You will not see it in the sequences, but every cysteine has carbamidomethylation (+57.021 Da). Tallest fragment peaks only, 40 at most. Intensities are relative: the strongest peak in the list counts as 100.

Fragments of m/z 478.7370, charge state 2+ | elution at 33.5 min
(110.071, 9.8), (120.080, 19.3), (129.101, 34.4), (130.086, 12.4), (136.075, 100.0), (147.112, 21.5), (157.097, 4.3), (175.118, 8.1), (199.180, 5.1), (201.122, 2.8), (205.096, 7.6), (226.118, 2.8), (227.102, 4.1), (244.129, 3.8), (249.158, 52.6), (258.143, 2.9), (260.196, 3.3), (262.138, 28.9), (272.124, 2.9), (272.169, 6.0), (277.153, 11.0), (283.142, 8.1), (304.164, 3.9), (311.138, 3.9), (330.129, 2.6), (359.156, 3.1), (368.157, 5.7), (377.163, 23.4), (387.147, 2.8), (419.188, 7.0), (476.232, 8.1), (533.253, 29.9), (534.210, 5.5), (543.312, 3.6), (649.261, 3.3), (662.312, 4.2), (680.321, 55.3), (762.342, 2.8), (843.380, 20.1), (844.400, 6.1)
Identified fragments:
ion	m/z
imm. F	120.080
y(1)-H2O	129.101
y(1)-NH3	130.086
imm. Y	136.075
y(1)	147.112
int(GV)	157.097
int(FG)	205.096
y(2)-H2O	244.129
a(2)	249.158
y(2)	262.138
int(GVD)	272.124
b(2)	277.153
int(YF-CO)	283.142
int(FGV)	304.164
int(YF)	311.138
int(VDD)	330.129
y(3)-H2O	359.156
int(YFG)	368.157
y(3)	377.163
int(GVDD)	387.147
int(FGVD)	419.188
y(4)	476.232
y(5)	533.253
y(6)-H2O	662.312
y(6)	680.321
y(7)	843.380
Match: IYFGVDDK (prob. 0.99)
Monoisotopic mass: 955.4651 Da
Intensity explained: 88%
Bond coverage: 7 of 7
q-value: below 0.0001
Observed mass: 955.459 Da

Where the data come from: Digestion protease: trypsin. The instrument in this experiment was Orbitrap Exploris 480; ions were fragmented by HCD.